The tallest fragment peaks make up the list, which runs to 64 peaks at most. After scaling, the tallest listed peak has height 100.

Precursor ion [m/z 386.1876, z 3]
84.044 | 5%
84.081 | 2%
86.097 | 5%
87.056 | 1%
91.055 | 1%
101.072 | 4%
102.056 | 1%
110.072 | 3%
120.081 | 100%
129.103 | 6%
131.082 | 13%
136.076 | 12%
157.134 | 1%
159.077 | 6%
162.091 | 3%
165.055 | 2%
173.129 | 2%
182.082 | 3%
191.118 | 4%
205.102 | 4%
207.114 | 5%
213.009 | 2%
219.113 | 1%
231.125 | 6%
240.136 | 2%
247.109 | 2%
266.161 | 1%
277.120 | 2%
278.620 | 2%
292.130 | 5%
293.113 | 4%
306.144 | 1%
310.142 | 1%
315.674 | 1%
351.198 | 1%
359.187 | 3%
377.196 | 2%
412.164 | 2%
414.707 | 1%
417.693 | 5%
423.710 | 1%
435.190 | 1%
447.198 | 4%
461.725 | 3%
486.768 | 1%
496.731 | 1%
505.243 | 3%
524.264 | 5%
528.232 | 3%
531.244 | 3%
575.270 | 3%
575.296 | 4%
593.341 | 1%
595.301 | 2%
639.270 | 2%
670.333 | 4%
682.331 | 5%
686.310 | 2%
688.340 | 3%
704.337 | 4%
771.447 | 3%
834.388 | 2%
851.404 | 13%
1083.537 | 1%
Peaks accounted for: 84.044 is immonium E-H2O | 84.081 is immonium K-NH3 | 101.072 is immonium Q | 102.056 is immonium E | 110.072 is immonium H | 120.081 is immonium F | 131.082 is int. SA-CO | 136.076 is immonium Y | 159.077 is int. SA | 182.082 is y1 | 191.118 is int. AF-CO | 207.114 is a2 | 219.113 is int. AF | 266.161 is int. KH | 277.120 is int. FE | 292.130 is y2-H2O | 293.113 is y2-NH3 | 306.144 is b3 | 310.142 is y2 | 417.693 is y6-NH3 2+ | 435.190 is int. SAFE | 447.198 is y3 | 461.725 is y7 2+ | 496.731 is y8-NH3 2+ | 505.243 is y8 2+ | 575.296 is y4 | 704.337 is y5 | 834.388 is y6-NH3 | 851.404 is y6
Putative IDs:
  FSAFEKHQY	99%
PTMs: none; Monoisotopic mass: 1155.5349 Da; Matched intensity: 71%; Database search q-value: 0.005; Source protein: General transcription factor IIF subunit 2 (GTF2F2, P13984); Location: 188-196; Neutral mass: 1155.541 Da; Order not fixed by the main ion series: none

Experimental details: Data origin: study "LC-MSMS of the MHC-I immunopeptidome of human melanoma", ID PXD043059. The sample material stems from Homo sapiens. There was no protease digestion in this experiment. These spectra were measured on orbitrap.